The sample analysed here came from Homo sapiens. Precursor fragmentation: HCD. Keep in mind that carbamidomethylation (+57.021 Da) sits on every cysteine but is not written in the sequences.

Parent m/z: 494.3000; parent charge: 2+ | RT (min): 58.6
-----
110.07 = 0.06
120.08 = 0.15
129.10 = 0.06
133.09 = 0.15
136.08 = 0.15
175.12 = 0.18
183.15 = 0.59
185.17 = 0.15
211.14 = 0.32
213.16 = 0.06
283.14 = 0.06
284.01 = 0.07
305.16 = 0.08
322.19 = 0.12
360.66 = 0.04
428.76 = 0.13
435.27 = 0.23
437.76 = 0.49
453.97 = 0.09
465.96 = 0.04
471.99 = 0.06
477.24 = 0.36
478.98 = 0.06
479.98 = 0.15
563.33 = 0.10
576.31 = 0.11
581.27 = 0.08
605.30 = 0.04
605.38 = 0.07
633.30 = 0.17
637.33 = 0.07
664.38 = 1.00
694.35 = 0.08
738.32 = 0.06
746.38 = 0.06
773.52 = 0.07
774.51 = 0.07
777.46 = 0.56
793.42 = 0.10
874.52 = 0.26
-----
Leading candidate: LPITQLFR 90%
Formula: C47H78N12O11; Calculated monoisotopic mass: 986.5913 Da; Mass error: -5.9 ppm; Explained intensity: 63%; Bond coverage: 7 of 7; Protein: AP-1 complex subunit gamma-like 2 (AP1G2, O75843); Position in protein: 739-746; Neutral mass: 986.585 Da; Stretches of unproven order: none
Matched peaks: [(120.08, "imm F"), (175.12, "y1"), (183.15, "a2"), (211.14, "b2"), (305.16, "y2-NH3"), (322.19, "y2"), (428.76, "y7-H2O 2+"), (435.27, "y3"), (437.76, "y7 2+"), (563.33, "y4"), (664.38, "y5"), (777.46, "y6"), (874.52, "y7")]